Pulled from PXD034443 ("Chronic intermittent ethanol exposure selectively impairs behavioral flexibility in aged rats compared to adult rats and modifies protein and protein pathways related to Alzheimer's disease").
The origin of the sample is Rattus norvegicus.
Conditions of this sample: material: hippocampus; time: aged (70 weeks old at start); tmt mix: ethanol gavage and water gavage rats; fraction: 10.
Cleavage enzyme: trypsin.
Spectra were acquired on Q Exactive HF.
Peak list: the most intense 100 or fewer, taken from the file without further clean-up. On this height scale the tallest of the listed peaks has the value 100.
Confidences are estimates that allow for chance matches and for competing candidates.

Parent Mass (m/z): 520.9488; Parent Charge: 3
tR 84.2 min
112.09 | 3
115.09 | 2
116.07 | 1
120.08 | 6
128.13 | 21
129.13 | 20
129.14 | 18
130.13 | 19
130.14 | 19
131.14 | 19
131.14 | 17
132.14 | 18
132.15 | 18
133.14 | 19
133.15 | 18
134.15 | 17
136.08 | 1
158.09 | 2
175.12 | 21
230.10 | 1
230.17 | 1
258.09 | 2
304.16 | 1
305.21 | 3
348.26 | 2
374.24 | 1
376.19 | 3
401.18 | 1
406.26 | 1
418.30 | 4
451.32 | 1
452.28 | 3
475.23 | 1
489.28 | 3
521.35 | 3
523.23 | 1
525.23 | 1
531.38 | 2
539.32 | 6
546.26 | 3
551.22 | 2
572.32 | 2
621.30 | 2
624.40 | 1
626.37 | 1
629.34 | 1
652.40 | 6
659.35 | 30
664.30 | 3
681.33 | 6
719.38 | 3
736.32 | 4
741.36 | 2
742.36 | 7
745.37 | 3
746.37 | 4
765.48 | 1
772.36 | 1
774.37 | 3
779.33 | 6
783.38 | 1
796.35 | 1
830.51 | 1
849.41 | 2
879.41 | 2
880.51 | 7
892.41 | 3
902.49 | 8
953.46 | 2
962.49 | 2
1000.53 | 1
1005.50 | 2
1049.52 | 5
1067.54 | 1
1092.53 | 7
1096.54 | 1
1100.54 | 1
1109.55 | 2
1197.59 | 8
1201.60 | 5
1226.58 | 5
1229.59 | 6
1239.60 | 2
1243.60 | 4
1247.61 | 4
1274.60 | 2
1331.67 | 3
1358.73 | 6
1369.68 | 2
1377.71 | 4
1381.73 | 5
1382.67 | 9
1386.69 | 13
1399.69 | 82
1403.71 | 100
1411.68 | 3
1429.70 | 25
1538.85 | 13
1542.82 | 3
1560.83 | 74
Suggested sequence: [TMTpro]-FSLIDLAGNER with a sodium ion in place of a proton (+21.982 Da); the site is not settled
Confidence in the match: 90%
Precursor neutral mass: 1559.825 Da
Fragment annotation:
mz,ion
1560.83,prec
659.35,y6
175.12,y1
128.13,reporter
129.13,reporter
130.14,reporter
133.14,reporter
131.14,reporter
130.13,reporter
132.14,reporter
132.15,reporter
129.14,reporter
133.15,reporter
134.15,reporter
131.14,reporter
902.49,b5
1092.53,y10-NH3
120.08,imm(F)
652.40,b3
539.32,b2
779.33,y7-NH3
892.41,y8-NH3
112.09,imm(R-NH3)
452.28,b1
546.26,y5
305.21,whole tag
1109.55,y10
1005.50,y9-NH3
158.09,y1-NH3
624.40,a3
304.16,y2
475.23,y4
765.48,b4
401.18,y3-NH3
796.35,y7